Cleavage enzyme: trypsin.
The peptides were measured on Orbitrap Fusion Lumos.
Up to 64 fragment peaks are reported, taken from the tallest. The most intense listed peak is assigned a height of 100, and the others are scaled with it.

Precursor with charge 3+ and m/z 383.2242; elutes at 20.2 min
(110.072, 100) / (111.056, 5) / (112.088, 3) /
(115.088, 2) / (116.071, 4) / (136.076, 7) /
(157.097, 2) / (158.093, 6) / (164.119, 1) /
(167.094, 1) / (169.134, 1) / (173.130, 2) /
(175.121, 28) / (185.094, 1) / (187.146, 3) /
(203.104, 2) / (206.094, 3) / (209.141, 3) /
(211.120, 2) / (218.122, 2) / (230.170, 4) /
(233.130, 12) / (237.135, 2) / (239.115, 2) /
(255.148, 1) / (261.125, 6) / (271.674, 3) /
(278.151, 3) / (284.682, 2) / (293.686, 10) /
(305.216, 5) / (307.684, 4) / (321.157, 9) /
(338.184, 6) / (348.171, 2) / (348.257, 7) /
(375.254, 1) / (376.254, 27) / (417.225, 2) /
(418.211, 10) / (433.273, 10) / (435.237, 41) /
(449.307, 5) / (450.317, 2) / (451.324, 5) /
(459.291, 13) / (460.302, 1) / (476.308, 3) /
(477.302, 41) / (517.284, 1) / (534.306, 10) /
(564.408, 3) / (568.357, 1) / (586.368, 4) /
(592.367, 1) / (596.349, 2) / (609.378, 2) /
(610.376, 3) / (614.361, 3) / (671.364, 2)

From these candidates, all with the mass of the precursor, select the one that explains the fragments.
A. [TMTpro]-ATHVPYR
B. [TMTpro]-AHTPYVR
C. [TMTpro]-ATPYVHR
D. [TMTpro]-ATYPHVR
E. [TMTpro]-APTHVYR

The answer is A, [TMTpro]-ATHVPYR. Counting the matched b and y ions gives 10 for A, 5 for B, 4 for C, 4 for D and 3 for E.

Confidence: 99%
Peak annotations:
| m/z | ion |
|---|---|
| 110.072 | immonium H |
| 112.088 | immonium R-NH3 |
| 136.076 | immonium Y |
| 158.093 | y1-NH3 |
| 175.121 | y1 |
| 209.141 | internal-HV-CO |
| 211.120 | internal-TH-CO |
| 218.122 | y3++ |
| 233.130 | internal-PY-CO |
| 237.135 | internal-HV |
| 239.115 | internal-TH |
| 261.125 | internal-PY |
| 305.216 | tag ion |
| 307.684 | b3++ |
| 321.157 | y2-NH3 |
| 338.184 | y2 |
| 348.257 | a1 |
| 376.254 | b1 |
| 417.225 | y3-H2O |
| 418.211 | y3-NH3 |
| 435.237 | y3 |
| 449.307 | a2 |
| 459.291 | b2-H2O |
| 477.302 | b2 |
| 517.284 | y4-NH3 |
| 534.306 | y4 |
| 586.368 | a3 |
| 596.349 | b3-H2O |
| 614.361 | b3 |
| 671.364 | y5 |